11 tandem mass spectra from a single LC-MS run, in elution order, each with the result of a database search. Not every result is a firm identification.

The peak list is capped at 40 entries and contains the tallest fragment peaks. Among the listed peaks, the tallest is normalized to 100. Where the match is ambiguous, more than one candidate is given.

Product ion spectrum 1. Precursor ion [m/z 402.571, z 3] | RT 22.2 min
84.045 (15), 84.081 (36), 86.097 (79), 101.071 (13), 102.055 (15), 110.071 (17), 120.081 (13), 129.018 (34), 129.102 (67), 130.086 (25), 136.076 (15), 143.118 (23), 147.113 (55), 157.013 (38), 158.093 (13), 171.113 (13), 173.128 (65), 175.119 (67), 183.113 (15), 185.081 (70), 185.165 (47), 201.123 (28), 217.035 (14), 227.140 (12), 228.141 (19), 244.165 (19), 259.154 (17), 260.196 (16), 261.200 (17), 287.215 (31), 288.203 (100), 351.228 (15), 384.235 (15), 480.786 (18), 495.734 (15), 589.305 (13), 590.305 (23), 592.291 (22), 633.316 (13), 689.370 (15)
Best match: VEQVKIHAGPK, 0.60
Ions assigned: 147.11 = y_1 | 244.17 = y_2 | 129.10 = y_1-H2O | 130.09 = y_1-NH3 | 227.14 = y_2-NH3 | 480.79 = y_9-NH3++ | 201.12 = a_2 | 84.05 = imm. E-H2O | 84.08 = imm. K-NH3 | 86.10 = imm. L/I | 101.07 = imm. Q | 102.06 = imm. E | 110.07 = imm. H

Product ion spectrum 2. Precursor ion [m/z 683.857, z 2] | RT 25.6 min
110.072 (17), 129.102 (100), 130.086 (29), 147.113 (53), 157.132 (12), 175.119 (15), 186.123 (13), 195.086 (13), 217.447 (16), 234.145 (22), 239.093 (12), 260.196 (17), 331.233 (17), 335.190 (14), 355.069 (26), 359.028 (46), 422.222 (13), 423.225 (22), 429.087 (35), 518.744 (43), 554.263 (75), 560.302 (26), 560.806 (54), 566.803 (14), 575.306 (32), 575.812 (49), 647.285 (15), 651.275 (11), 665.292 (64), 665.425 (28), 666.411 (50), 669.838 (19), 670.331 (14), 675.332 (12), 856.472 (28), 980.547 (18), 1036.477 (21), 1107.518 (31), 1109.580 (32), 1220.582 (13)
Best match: GHNEREIAEAIK, 0.90
Modifications: none | Calculated monoisotopic mass: 1365.7001 Da | Protein: 45 kDa calcium-binding protein (Sdf4, Q61112) | Residues the ladder does not order: G1-H2, N3-E9
Ions assigned: 147.11 = y_1 | 260.20 = y_2 | 331.23 = y_3 | 195.09 = b_2 | 1036.48 = b_9 | 518.74 = b_9++ | 1107.52 = b_10 | 554.26 = b_10++ | 129.10 = y_1-H2O | 130.09 = y_1-NH3 | 110.07 = imm. H

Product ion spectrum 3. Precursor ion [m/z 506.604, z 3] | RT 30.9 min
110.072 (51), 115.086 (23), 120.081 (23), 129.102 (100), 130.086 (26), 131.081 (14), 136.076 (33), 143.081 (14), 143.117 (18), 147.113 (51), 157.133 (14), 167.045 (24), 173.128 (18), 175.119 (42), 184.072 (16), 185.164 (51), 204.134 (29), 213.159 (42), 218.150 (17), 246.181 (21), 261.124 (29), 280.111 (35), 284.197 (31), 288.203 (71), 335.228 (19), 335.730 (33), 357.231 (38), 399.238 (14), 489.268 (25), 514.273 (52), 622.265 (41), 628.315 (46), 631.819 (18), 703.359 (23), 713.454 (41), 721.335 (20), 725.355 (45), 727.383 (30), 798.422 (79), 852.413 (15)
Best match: AALKLYHVSDSEGK, 0.90
Modifications: none | Calculated monoisotopic mass: 1516.7886 Da | Protein: Villin-1 (Vil1, Q62468) | Residues the ladder does not order: K4-H7, S9-E12
Ions assigned: 147.11 = y_1 | 204.13 = y_2 | 622.27 = y_6 | 721.34 = y_7 | 631.82 = y_11++ | 143.08 = b_2 | 399.24 = b_7++ | 129.10 = y_1-H2O | 130.09 = y_1-NH3 | 115.09 = a_2 | 110.07 = imm. H | 136.08 = imm. Y

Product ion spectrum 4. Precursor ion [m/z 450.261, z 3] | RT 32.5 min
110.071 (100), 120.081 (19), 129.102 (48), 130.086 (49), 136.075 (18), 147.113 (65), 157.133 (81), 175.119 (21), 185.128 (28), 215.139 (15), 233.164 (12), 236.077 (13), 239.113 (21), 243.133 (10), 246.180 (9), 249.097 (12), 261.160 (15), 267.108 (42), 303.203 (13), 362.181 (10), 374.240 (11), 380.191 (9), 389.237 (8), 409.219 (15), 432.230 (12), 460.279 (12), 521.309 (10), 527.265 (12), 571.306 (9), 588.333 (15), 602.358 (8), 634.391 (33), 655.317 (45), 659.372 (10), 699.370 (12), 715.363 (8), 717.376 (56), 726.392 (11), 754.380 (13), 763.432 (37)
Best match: HISAPLQADLKR, 0.90
Modifications: none | Calculated monoisotopic mass: 1347.7623 Da | Protein: Serine/threonine-protein kinase/endoribonuclease IRE2 (Ern2, Q9Z2E3) | Residues the ladder does not order: H1-A4, P5-Q7, A8-K11
Ions assigned: 175.12 = y_1 | 602.36 = y_5 | 409.22 = b_4 | 110.07 = imm. H

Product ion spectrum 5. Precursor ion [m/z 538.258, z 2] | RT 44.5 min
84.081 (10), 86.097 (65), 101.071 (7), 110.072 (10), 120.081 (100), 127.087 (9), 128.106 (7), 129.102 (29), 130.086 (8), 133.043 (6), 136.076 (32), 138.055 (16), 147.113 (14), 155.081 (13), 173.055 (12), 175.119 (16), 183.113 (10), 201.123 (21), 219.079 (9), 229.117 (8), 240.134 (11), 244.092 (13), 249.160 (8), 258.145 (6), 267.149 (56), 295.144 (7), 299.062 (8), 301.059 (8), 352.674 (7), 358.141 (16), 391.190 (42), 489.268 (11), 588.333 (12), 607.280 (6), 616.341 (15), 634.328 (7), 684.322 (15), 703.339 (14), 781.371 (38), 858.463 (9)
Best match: FFPGSTYEK, 0.90
Modifications: none | Calculated monoisotopic mass: 1074.5022 Da | Protein: UDP-glucuronosyltransferase (Ugt2b34, Q8K154) | Residues the ladder does not order: G4-E8
Ions assigned: 147.11 = y_1 | 684.32 = y_6 | 781.37 = y_7 | 391.19 = y_7++ | 295.14 = b_2 | 129.10 = y_1-H2O | 130.09 = y_1-NH3 | 258.15 = y_2-H2O | 267.15 = a_2 | 127.09 = internal PG-CO | 155.08 = internal PG | 84.08 = imm. K-NH3 | 120.08 = imm. F | 136.08 = imm. Y

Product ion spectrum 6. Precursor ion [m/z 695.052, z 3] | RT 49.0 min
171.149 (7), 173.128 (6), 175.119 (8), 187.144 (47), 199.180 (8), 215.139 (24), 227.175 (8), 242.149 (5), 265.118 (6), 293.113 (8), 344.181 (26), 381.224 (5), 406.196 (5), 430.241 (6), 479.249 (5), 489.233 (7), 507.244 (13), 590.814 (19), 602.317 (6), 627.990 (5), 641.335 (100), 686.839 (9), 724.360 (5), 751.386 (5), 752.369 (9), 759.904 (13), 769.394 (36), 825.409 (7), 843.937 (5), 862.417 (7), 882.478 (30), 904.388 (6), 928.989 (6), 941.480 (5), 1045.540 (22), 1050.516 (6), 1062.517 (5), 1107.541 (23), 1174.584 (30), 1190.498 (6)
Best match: ILAVNNNIVAHEDHAVVVR, 0.60
Ions assigned: 175.12 = y_1 | 843.94 = y_15++ | 928.99 = y_17++ | 227.18 = b_2 | 199.18 = a_2
Likely interfering peptide: TIEYLQPNPASR (2+, m/z 694.86): 215.14 = b_2 | 344.18 = b_3 | 430.24 = y_4 | 507.24 = b_4 | 641.34 = y_6 | 769.39 = y_7 | 882.48 = y_8 | 1045.54 = y_9 | 1174.58 = y_10

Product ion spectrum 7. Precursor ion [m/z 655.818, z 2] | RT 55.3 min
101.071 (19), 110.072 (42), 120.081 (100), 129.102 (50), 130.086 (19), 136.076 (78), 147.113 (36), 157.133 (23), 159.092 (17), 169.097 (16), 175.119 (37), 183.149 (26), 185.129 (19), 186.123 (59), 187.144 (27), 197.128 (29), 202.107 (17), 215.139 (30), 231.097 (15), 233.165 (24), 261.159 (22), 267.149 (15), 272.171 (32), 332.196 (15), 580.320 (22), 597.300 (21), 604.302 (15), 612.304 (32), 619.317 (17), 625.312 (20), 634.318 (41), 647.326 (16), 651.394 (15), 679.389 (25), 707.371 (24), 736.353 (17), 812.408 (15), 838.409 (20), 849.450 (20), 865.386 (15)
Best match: ITEEMDGFLQK, 0.90
Modifications: none | Calculated monoisotopic mass: 1309.6224 Da | Protein: Phosphomannomutase 2 (Pmm2, Q9Z2M7) | Residues the ladder does not order: I1-T2, D6-Q10
Ions assigned: 147.11 = y_1 | 707.37 = y_6 | 838.41 = y_7 | 215.14 = b_2 | 129.10 = y_1-H2O | 130.09 = y_1-NH3 | 197.13 = b_2-H2O | 187.14 = a_2 | 101.07 = imm. Q | 120.08 = imm. F

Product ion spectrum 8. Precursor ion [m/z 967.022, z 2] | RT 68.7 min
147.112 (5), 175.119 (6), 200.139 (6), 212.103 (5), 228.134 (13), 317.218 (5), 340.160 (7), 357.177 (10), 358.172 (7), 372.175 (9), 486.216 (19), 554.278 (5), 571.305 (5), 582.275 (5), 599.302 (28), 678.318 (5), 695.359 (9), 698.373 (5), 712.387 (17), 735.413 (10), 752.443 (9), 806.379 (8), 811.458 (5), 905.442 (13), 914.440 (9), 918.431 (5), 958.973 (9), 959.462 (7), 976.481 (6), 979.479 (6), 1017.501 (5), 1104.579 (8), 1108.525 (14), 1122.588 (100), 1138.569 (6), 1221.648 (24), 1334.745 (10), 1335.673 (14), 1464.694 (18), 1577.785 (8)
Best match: NLEELLVPTGDGIHQVAK, 0.99
Modifications: none | Calculated monoisotopic mass: 1932.0316 Da | Residues the ladder does not order: N1-L2, P8-D11, G12-Q15, V16-A17
Ions assigned: 147.11 = y_1 | 317.22 = y_3 | 752.44 = y_7 | 1122.59 = y_11 | 1221.65 = y_12 | 1334.75 = y_13 | 228.13 = b_2 | 357.18 = b_3 | 486.22 = b_4 | 599.30 = b_5 | 712.39 = b_6 | 811.46 = b_7 | 735.41 = y_7-NH3 | 1104.58 = y_11-H2O | 582.28 = b_5-NH3 | 695.36 = b_6-NH3 | 200.14 = a_2 | 571.31 = a_5 | 372.18 = internal LEE

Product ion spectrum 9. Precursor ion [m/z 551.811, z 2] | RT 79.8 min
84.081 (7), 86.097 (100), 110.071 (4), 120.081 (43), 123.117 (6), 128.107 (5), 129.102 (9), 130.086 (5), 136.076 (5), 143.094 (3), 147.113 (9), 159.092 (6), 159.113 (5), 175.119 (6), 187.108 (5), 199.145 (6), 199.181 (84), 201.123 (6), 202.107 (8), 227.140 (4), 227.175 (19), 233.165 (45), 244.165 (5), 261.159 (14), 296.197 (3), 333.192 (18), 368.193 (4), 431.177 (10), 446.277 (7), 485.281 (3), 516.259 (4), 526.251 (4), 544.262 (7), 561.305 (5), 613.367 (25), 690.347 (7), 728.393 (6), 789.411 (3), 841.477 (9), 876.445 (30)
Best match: LISVEDLWK, 0.99
Modifications: none | Calculated monoisotopic mass: 1101.6070 Da | Protein: Stromal interaction molecule 1 (Stim1, P70302) | Residues the ladder does not order: none
Ions assigned: 147.11 = y_1 | 333.19 = y_2 | 446.28 = y_3 | 561.31 = y_4 | 690.35 = y_5 | 789.41 = y_6 | 876.45 = y_7 | 227.18 = b_2 | 129.10 = y_1-H2O | 130.09 = y_1-NH3 | 296.20 = b_3-H2O | 199.18 = a_2 | 159.11 = internal SV-CO | 187.11 = internal SV | 201.12 = internal IS | 431.18 = internal SVED | 84.08 = imm. K-NH3 | 86.10 = imm. L/I | 159.09 = imm. W

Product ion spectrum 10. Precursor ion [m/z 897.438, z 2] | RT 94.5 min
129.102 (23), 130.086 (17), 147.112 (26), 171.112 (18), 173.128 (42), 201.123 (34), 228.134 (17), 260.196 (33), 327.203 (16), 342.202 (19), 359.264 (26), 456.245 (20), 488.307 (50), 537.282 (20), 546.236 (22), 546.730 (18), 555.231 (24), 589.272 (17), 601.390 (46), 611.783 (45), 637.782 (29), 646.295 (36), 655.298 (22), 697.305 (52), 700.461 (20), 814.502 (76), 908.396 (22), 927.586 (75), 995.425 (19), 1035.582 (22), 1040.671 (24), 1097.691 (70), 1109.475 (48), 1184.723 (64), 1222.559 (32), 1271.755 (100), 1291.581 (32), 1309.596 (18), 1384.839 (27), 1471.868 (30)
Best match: WDDQDVSLLLAEAYR, 0.60
Ions assigned: 1035.58 = y_9

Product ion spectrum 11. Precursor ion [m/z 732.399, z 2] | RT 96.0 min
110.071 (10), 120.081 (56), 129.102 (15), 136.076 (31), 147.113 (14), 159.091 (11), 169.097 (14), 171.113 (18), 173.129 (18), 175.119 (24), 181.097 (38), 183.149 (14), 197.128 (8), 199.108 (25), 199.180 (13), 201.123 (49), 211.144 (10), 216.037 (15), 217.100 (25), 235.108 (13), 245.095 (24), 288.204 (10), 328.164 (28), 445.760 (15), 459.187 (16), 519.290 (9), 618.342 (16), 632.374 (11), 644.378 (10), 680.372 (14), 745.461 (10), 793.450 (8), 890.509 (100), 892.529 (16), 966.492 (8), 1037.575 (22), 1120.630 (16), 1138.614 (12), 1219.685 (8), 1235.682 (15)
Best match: DIPTFPLSSAFIR, 0.99
Modifications: none | Calculated monoisotopic mass: 1462.7820 Da | Protein: Choline transporter-like protein 4 (Slc44a4, Q91VA1) | Residues the ladder does not order: D1-I2, S8-F11
Ions assigned: 175.12 = y_1 | 288.20 = y_2 | 680.37 = y_6 | 793.45 = y_7 | 890.51 = y_8 | 445.76 = y_8++ | 1037.58 = y_9 | 519.29 = y_9++ | 1138.61 = y_10 | 1235.68 = y_11 | 618.34 = y_11++ | 1120.63 = y_10-H2O | 201.12 = a_2 | 171.11 = internal PT-CO | 181.10 = internal PT-H2O | 183.15 = internal IP-CO | 199.11 = internal PT | 211.14 = internal IP | 120.08 = imm. F

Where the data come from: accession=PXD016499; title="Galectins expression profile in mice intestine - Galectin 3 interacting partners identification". organism=Mus musculus. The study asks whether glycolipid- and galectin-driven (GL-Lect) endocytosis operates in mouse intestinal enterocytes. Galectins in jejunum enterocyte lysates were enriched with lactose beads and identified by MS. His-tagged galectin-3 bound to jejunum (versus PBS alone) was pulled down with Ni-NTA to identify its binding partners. The sample: strain: C57BL/6; material: jejunum enterocytes. Digestion was done with trypsin. Tandem mass spectra were obtained by HCD.